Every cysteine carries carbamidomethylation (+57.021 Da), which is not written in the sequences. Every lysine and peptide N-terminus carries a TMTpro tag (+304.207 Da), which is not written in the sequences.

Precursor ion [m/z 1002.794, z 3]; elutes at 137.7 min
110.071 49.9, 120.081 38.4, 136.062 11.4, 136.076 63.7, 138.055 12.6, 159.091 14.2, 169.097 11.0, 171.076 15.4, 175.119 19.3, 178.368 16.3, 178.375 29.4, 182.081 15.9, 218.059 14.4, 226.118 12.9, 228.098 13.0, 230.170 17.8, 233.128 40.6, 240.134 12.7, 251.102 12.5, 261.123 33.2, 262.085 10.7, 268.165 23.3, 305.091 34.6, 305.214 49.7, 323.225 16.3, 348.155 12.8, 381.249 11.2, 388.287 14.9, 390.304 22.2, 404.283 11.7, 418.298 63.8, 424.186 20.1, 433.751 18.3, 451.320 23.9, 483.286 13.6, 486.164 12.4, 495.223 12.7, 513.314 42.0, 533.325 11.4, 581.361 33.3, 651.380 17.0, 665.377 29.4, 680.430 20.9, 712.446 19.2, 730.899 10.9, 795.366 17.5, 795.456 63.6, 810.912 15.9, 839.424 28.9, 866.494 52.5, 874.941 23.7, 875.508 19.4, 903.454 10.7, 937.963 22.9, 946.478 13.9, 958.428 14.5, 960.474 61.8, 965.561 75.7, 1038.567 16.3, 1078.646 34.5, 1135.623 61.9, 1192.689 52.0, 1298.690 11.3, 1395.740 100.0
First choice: IYVDAVINHMCGAGNPAGTSSTCGSY 0.99
Modifications: only the fixed ones | Formula: C120[13C]7H197N33[15N]2O43S3 | Calculated monoisotopic mass: 3005.3642 Da | Matched intensity: 52% | Backbone bonds with an ion: 17 of 25 | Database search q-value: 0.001 | Specificity: one end was not made by the enzyme | Residues whose order the peaks leave open: P16-T22, C23-S25
Marked peaks: {"182.081": "y1", "486.164": "y4", "418.298": "b1", "581.361": "b2", "680.430": "b3", "795.456": "b4", "866.494": "b5", "965.561": "b6", "1078.646": "b7", "1192.689": "b8", "665.377": "b9^2", "730.899": "b10^2", "810.912": "b11^2", "839.424": "b12^2", "874.941": "b13^2", "903.454": "b14^2", "960.474": "b15^2", "251.102": "y2-H2O", "390.304": "a1", "169.097": "int(PA)", "218.059": "int(CG)", "226.118": "int(PAG)", "262.085": "int(TC)", "305.091": "int(CGS)", "110.071": "Imm-H", "136.076": "Imm-Y", "305.214": "whole tag"}

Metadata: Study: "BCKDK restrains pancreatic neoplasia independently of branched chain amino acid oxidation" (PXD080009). This sample is of Mus musculus origin. The sample: material: pancreas tissue; extract: phosphopeptide enrichment (Fe-NTA). Proteins were subjected to digestion with trypsin. Instrument = Orbitrap Fusion Lumos; fragmentation = HCD.